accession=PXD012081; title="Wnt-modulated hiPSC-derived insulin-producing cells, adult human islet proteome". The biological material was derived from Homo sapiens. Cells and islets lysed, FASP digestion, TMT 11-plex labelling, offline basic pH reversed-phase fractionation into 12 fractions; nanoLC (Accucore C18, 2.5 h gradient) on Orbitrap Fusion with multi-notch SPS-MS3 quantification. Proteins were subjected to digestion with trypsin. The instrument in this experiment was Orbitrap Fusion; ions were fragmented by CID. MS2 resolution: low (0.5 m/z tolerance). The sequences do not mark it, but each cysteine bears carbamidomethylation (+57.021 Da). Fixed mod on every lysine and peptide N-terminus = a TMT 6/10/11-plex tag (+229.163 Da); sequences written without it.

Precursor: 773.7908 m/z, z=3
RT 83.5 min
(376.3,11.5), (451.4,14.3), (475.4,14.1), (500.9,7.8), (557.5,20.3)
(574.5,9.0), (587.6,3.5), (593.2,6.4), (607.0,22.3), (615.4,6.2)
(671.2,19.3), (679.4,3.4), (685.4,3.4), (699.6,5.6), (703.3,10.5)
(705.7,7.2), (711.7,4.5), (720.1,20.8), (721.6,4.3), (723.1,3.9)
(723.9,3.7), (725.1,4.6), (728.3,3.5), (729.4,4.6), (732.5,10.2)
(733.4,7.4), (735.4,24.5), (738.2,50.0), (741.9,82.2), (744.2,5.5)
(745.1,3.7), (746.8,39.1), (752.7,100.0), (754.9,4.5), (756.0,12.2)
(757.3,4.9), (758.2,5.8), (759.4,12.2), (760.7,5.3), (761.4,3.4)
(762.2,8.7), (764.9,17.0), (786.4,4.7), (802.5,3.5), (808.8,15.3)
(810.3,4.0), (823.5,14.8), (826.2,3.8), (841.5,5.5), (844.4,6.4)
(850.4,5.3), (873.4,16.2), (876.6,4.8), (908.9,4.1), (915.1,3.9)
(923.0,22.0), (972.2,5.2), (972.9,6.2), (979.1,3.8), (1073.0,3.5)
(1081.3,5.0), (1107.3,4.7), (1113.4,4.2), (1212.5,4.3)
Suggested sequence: KAQDVLVQEM(+15.99)EVVK - 99%
PTMs: oxidation on M10
Monoisotopic mass: 2318.3488 Da
Bonds covered: 9 of 13
Protein match: Cell division cycle 5-like protein (CDC5L, Q99459)
Location: 631-644
Taxon: Homo sapiens
Precursor neutral mass: 2318.351 Da
Stretches of unproven order: A2-D4, V5-V7
Peak assignments:
mz,ion
735.4,b9++
607.0,b7++
923.0,b12++
557.5,b6++ or y3-NH3
671.2,b8++
873.4,b11++
808.8,b10++
451.4,b4++
475.4,y2
376.3,y1
703.3,y4
574.5,y3
587.6,b1